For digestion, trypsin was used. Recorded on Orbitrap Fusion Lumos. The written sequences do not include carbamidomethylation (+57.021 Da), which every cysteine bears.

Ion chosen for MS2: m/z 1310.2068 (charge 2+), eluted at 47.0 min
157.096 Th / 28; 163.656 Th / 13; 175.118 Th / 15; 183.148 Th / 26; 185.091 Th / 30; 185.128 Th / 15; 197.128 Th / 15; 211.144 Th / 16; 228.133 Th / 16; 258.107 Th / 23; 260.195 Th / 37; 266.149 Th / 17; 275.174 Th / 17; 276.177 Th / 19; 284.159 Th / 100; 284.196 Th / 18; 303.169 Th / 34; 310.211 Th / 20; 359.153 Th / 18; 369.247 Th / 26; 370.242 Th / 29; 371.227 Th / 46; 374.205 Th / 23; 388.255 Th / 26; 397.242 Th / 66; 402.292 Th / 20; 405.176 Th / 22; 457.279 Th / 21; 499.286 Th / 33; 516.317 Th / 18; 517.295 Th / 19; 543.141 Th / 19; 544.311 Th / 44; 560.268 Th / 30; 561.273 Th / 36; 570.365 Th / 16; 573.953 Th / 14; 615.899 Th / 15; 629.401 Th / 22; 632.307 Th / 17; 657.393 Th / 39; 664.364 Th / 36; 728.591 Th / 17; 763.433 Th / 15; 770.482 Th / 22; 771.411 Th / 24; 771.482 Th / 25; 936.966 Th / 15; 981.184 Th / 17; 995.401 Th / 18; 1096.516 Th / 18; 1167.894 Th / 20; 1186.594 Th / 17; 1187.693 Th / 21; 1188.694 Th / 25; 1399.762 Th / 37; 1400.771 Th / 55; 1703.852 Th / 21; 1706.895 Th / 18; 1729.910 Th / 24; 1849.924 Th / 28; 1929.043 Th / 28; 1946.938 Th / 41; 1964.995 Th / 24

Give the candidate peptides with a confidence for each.
SPVLFLIFNRPDVTEQVFEQIK
Match probability: 98%

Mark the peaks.
260.195 [y_2 +IK] | 388.255 [y_3 +Q] | 517.295 [y_4 +E] | 664.364 [y_5 +F] | 763.433 [y_6 +V] | 1849.924 [y_15] | 185.091 [b_2 +SP] | 284.159 [b_3 +V] | 397.242 [b_4 +L] | 544.311 [b_5 +F] | 657.393 [b_6 +L] | 770.482 [b_7 +I] | 1187.693 [b_10 +FNR] | 1399.762 [b_12 +PD] | 370.242 [y_3-H2O] | 371.227 [y_3-NH3] | 499.286 [y_4-H2O] | 266.149 [b_3-H2O] | 157.096 [a_2] | 369.247 [a_4] | 516.317 [a_5] | 629.401 [a_6] | 310.211 [int. PVL] | 359.153 [int. TEQ] | 405.176 [int. FEQ] | 457.279 [int. PVLF] | 570.365 [int. PVLFL] | 1188.694 [b_10 M+1] | 1400.771 [b_12 M+1]

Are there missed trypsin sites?
No.

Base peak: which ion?
The peak at m/z 284.159 is assigned to b_3, which represents the first 3 residues (SPV), charge 1+.

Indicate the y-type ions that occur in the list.
y2, y3, y4, y5, y6 and y15.

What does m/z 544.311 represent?
Peak m/z 544.311 -> b_5: the first 5 residues (SPVLF), charge 1+.